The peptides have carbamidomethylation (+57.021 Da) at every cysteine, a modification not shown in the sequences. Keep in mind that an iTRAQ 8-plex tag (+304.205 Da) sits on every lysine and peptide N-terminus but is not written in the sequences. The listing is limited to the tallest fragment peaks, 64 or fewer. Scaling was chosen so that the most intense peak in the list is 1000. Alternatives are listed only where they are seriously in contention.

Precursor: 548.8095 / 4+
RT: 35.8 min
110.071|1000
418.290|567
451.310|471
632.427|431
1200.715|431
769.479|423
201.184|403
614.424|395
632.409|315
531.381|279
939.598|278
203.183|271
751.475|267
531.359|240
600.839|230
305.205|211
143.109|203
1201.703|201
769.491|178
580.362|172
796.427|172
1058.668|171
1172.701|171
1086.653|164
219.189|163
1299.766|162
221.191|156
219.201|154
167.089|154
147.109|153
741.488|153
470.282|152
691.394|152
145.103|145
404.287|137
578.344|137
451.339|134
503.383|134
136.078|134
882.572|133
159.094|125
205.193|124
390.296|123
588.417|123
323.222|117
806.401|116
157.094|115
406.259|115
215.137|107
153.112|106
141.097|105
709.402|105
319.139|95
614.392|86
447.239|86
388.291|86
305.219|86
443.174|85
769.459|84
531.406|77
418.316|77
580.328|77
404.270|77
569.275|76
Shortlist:
- LLTHLGFNVPSEEK: 99%
Mods: only the fixed ones; Theoretical neutral mass: 2191.2462 Da; Error: -17.0 ppm; Cleavages seen: 13 of 13; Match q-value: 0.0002; Order not fixed by the main ion series: none
Fragment annotation:
110.07  Imm-H
418.29  b1
451.31  y1
632.43  b3
1200.72  b8
614.42  b3-H2O
531.38  b2
939.60  b6
751.48  b4-H2O
600.84  b8^2
1201.70  b8 iso1
769.49  b4
580.36  y2
796.43  y4
1058.67  a7
1172.70  a8
1086.65  b7
1299.77  b9
741.49  a4
470.28  b6^2
691.39  y3-H2O
503.38  a2
882.57  b5
390.30  a1
215.14  internal-LT
709.40  y3
319.14  internal-GFN
447.24  y5^2
443.17  internal-PSEE

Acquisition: The sample under study is from Arachis hypogaea. Conditions of this sample: run type: fraction series; material: shell; extract: high-pH reversed-phase peptide fraction; itraq channels: mixed treatment conditions. Peptides were produced with trypsin as the protease. The data come from TripleTOF 5600.